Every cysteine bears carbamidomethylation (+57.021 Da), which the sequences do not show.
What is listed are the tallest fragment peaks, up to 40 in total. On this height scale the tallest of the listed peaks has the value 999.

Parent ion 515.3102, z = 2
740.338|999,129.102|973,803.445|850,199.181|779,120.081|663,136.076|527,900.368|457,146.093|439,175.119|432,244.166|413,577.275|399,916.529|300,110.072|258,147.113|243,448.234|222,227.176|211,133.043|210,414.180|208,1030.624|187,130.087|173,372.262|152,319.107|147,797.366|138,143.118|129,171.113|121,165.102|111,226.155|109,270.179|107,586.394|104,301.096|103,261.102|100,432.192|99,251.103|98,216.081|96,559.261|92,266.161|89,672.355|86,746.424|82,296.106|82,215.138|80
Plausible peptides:
1. LLGCTIKPK | 99%
Mods: only the fixed ones | Molecular formula: C46H84N12O12S | Calculated mass: 1028.6052 Da | Share of listed intensity explained: 45% | Bonds covered: 7 of 8 | Specificity: one end was not made by the enzyme
Fragment assignments: 129.102 -> y1-H2O+, 130.087 -> y1-NH3+, 133.043 -> imm(C(cam)), 147.113 -> y1+, 199.181 -> a2+, 226.155 -> y2-H2O+, 227.176 -> b2+, 244.166 -> y2+, 301.096 -> GCT-H2O internal, 319.107 -> GCT internal, 372.262 -> y3+, 432.192 -> LGCT internal, 586.394 -> y5+, 746.424 -> y6+, 803.445 -> y7+, 916.529 -> y8+

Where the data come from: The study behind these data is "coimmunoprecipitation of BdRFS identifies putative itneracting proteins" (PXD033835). The sample under study is from Brachypodium distachyon. Conditions of this sample: material: leaf; health: healthy; extract: co-immunoprecipitation eluate, in-gel trypsin digest. Protease for the digest: trypsin. Source instrument: Q Exactive HF. Fragment peaks have been charge-reduced to 1+ wherever their charge could be determined.